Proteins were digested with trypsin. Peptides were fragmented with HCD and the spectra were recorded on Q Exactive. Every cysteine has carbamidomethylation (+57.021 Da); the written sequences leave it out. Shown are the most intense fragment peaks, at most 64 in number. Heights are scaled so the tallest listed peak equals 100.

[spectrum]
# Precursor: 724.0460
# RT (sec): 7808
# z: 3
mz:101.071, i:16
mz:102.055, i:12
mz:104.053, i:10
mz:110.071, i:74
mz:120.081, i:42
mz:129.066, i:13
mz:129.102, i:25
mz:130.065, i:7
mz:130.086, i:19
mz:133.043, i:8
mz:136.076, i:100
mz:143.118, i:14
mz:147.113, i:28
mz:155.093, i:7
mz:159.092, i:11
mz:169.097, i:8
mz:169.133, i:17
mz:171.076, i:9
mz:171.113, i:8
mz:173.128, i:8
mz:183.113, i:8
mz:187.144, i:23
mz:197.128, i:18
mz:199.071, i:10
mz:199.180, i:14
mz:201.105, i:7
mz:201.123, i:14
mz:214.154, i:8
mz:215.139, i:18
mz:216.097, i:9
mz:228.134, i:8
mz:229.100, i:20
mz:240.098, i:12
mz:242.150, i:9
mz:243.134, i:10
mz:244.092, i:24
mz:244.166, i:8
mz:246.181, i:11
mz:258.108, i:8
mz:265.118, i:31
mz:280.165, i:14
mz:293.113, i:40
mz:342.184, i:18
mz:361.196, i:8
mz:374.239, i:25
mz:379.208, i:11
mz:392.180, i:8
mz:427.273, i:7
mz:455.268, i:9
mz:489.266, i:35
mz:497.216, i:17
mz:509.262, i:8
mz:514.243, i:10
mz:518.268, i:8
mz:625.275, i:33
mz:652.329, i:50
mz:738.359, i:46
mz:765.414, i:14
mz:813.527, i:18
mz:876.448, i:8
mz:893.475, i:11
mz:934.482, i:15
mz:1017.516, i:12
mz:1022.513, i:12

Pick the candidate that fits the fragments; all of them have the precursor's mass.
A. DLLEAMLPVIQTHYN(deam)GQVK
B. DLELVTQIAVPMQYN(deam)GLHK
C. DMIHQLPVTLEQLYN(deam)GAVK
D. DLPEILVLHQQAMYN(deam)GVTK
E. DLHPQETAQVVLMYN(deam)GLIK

Best fit: C
Matched b and y ions: 3 for A, 1 for B, 13 for C, 1 for D and 2 for E.

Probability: 99%
Ion assignments: 101.071 = immonium Q, 102.055 = immonium E, 104.053 = immonium M, 110.071 = immonium H, 129.066 = internal-GA, 129.102 = y1-H2O, 130.086 = y1-NH3, 136.076 = immonium Y, 143.118 = internal-AV-CO, 147.113 = y1, 169.133 = internal-PV-CO, 171.113 = internal-AV, 173.128 = internal-VT-CO, 183.113 = internal-VT-H2O, 187.144 = internal-TL-CO, 197.128 = internal-PV, 201.123 = internal-VT, 214.154 = internal-QL-CO, 215.139 = internal-TL, 228.134 = internal-GAV, 240.098 = internal-EQ-H2O, 242.150 = internal-QL, 243.134 = internal-LE, 244.092 = internal-N(deam)GA, 246.181 = y2, 258.108 = internal-EQ, 374.239 = y4, 379.208 = internal-IHQ, 392.180 = internal-LYN(deam), 489.266 = y5, 497.216 = b4, 509.262 = b9-H2O 2+, 518.268 = b9 2+, 625.275 = b5, 652.329 = y6, 738.359 = b6, 765.414 = y7, 876.448 = y8-NH3, 893.475 = y8, 934.482 = b8, 1017.516 = b9-H2O, 1022.513 = y9